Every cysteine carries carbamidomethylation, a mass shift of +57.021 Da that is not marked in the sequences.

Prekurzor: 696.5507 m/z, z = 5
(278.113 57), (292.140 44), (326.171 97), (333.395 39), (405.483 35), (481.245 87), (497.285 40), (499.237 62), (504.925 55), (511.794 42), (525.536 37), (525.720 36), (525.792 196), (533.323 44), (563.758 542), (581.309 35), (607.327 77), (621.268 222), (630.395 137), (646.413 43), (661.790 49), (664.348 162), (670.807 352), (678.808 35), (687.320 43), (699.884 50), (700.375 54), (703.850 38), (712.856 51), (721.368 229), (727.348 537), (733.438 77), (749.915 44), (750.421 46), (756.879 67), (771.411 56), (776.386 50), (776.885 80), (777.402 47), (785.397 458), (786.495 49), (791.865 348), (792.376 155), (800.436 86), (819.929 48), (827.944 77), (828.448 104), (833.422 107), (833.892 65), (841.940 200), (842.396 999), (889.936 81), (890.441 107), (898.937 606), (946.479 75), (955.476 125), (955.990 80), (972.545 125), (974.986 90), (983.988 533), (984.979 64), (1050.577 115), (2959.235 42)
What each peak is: [(278.113, "internal YN"), (292.140, "internal GPH"), (481.245, "b(13)³⁺"), (499.237, "y(8)²⁺"), (504.925, "b(14)³⁺"), (525.792, "b(10)²⁺"), (533.323, "b(5)"), (563.758, "y(9)²⁺"), (607.327, "b(11)²⁺"), (621.268, "y(10)²⁺"), (646.413, "b(6)"), (664.348, "b(12)²⁺"), (670.807, "y(11)²⁺"), (712.856, "b(13)-NH3²⁺"), (721.368, "b(13)²⁺"), (727.348, "y(12)²⁺"), (733.438, "b(7)"), (756.879, "b(14)²⁺"), (776.386, "b(15)-H2O²⁺"), (776.885, "b(15)-NH3²⁺"), (785.397, "b(15)²⁺"), (791.865, "y(13)²⁺"), (833.422, "b(16)-NH3²⁺"), (841.940, "b(16)²⁺"), (842.396, "y(14)²⁺"), (889.936, "y(15)-H2O²⁺"), (890.441, "y(15)-H2O²⁺ 13C"), (898.937, "y(15)²⁺"), (946.479, "y(16)-H2O²⁺"), (955.476, "y(16)²⁺"), (974.986, "y(17)-H2O²⁺"), (983.988, "y(17)²⁺"), (1050.577, "b(10)")]
Peptide: LKGPHISPGYYNNAGLLTELVDERGFCNTSR, very strong
Theoretical neutral mass: 3477.7099 Da | Bond coverage: 17 of 30 | Neutral mass: 3477.717 Da | Residues whose order the peaks leave open: L1-H5, P8-Y10, R24-R31

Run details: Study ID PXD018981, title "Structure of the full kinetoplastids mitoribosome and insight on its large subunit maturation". The study covers Leishmania tarentolae and Trypanosoma cruzi cruzi. Proteins were proteolysed with trypsin. These spectra were measured on Q Exactive.